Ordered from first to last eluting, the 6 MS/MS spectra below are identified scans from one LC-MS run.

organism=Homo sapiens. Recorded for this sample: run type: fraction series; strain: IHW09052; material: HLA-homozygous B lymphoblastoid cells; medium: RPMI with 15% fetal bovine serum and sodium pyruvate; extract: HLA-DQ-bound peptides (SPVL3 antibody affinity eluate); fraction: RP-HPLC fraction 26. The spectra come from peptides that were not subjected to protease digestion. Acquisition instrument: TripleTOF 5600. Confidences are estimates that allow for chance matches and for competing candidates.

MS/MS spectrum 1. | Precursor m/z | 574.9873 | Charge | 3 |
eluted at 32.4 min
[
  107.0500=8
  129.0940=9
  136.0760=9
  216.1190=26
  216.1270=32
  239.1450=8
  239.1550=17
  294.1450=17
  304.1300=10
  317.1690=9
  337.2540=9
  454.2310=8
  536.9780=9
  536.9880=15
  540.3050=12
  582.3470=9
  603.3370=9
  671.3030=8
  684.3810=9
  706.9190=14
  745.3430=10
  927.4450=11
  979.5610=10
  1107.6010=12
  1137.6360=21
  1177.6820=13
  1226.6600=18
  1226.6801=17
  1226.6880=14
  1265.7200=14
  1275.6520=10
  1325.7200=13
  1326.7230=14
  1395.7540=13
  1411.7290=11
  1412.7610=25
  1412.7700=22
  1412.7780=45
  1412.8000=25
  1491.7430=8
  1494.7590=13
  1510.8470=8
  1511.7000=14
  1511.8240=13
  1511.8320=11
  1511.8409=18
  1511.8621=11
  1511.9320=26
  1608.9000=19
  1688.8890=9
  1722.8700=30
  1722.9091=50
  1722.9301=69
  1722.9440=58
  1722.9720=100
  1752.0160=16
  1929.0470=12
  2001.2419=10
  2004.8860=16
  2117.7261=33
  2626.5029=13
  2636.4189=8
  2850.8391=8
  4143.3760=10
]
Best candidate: NPVSVFWKTVSRRF (0.90)
Explained peaks:
  294.1450 b3-NH3
  536.9780 y13³⁺
  540.3050 y8²⁺
  1226.6801 y9
  1325.7200 y10
  1326.7230 y10+i
  1395.7540 y11-NH3
  1412.7780 y11
  1511.8409 y12
  1608.9000 y13
  1722.9440 prec

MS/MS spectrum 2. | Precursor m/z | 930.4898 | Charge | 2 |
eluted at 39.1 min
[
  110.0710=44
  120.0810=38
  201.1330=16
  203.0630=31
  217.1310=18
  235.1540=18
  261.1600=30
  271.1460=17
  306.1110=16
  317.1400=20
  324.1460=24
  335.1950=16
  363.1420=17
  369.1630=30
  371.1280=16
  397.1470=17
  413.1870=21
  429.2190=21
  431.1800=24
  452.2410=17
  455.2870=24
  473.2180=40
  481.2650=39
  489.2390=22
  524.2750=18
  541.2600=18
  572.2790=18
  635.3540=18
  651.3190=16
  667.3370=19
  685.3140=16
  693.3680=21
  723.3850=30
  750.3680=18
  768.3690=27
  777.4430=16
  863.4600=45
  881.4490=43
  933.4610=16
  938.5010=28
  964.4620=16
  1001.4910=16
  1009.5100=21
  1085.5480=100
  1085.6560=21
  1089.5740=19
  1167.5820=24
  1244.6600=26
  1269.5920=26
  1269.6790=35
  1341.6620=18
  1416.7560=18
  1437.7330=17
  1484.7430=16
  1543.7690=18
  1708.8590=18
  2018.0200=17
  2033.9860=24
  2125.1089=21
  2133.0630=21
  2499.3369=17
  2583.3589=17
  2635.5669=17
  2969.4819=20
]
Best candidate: VGHSQGTTIGFIAFSQIP (0.90)
Explained peaks:
  110.0710 immonium H
  120.0810 immonium F
  635.3540 b13²⁺
  667.3370 b7
  750.3680 b8-H2O
  768.3690 b8
  863.4600 b9-H2O
  881.4490 b9
  938.5010 b10
  1085.5480 b11
  1269.6790 b13
  1416.7560 b14

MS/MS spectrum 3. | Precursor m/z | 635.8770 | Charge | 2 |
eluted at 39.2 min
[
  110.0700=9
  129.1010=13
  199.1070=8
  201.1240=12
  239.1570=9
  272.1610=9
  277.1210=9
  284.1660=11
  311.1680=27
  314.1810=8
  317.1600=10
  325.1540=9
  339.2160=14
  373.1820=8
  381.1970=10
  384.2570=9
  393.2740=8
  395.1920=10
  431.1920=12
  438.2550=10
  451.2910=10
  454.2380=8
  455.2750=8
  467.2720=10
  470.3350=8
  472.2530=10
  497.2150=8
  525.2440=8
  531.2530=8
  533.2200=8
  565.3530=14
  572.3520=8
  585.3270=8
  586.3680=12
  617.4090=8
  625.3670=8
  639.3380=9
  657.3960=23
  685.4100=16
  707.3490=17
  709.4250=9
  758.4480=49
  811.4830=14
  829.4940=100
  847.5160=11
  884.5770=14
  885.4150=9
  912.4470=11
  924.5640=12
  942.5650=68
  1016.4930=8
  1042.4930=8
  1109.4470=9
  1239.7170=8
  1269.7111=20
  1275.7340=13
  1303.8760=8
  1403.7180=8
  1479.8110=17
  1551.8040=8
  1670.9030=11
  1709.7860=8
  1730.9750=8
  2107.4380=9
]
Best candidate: GASILATAANLLR (0.90)
Explained peaks:
  272.1610 int(ASI)
  311.1680 b4-H2O
  384.2570 y3-NH3
  586.3680 y5
  657.3960 y6
  685.4100 b8
  758.4480 y7
  811.4830 y8-H2O
  829.4940 y8
  924.5640 y9-H2O
  942.5650 y9

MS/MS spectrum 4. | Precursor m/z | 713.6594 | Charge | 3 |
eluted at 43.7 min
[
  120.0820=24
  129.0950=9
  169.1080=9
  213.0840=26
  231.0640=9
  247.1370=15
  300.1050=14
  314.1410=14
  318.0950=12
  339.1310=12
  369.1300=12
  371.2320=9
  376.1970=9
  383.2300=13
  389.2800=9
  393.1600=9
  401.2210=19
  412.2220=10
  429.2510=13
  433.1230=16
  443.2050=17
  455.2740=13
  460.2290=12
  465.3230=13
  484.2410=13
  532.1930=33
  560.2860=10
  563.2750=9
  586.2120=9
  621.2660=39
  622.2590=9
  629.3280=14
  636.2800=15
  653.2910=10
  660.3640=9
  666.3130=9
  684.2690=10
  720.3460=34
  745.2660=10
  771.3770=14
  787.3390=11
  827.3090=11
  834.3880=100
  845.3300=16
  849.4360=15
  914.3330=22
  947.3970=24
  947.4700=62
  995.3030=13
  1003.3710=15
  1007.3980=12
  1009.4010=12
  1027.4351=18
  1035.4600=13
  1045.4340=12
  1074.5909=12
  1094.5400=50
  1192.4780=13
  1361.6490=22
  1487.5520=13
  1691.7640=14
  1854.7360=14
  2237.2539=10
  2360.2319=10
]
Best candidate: VDDSDPDTSLFINVCRDID (0.90)
Explained peaks:
  120.0820 immonium F
  231.0640 int(DD)
  247.1370 y2
  314.1410 int(PDT)
  318.0950 int(DDS)
  433.1230 int(DDSD)
  532.1930 b5
  621.2660 y5
  622.2590 y5+i
  720.3460 y6
  827.3090 b8-H2O
  834.3880 y7
  845.3300 b8
  914.3330 b9-H2O
  947.4700 y8
  1027.4351 b10-H2O
  1045.4340 b10
  1094.5400 y9
  1192.4780 b11

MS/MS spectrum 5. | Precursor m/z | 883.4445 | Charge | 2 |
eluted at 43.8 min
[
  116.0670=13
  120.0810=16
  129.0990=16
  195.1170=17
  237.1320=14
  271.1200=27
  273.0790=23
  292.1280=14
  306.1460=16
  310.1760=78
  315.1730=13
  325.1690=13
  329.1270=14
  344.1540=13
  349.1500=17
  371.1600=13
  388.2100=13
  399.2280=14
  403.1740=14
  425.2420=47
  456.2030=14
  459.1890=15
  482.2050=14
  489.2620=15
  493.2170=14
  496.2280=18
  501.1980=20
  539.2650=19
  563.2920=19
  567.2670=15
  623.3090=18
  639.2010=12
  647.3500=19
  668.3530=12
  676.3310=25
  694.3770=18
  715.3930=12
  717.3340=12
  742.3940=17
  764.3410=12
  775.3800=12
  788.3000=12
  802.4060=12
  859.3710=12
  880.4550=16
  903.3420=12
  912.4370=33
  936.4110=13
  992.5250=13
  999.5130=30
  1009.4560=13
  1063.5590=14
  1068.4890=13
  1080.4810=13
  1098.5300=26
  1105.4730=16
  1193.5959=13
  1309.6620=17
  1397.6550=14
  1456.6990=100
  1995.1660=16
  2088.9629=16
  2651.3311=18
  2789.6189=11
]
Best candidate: DGGFWLVHSVPNFPPP (0.90)
Explained peaks:
  116.0670 y1
  120.0810 immonium F
  195.1170 y2-H2O
  310.1760 y3
  668.3530 y6
  676.3310 b6
  775.3800 b7
  912.4370 b8
  1098.5300 b10
  1309.6620 b12
  1456.6990 b13

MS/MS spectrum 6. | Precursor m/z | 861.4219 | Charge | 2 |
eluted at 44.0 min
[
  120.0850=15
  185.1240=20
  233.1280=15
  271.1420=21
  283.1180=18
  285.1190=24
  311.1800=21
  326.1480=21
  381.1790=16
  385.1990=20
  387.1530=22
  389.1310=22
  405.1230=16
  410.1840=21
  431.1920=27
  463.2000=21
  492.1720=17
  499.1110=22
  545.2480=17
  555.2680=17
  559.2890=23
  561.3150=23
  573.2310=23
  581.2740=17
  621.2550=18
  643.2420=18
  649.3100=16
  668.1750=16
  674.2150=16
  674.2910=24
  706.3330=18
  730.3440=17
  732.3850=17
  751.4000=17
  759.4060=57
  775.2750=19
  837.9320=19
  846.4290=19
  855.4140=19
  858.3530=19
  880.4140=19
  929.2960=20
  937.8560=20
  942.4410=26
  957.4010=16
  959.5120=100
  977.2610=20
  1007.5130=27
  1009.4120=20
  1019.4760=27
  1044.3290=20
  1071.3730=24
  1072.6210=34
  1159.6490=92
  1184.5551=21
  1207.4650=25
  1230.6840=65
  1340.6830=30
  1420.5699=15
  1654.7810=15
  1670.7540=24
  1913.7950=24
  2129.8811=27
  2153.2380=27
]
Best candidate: DDNFASIVTGVEEGRL (0.90)
Explained peaks:
  120.0850 immonium F
  492.1720 b4
  759.4060 y7
  959.5120 y9
  1072.6210 y10
  1159.6490 y11
  1230.6840 y12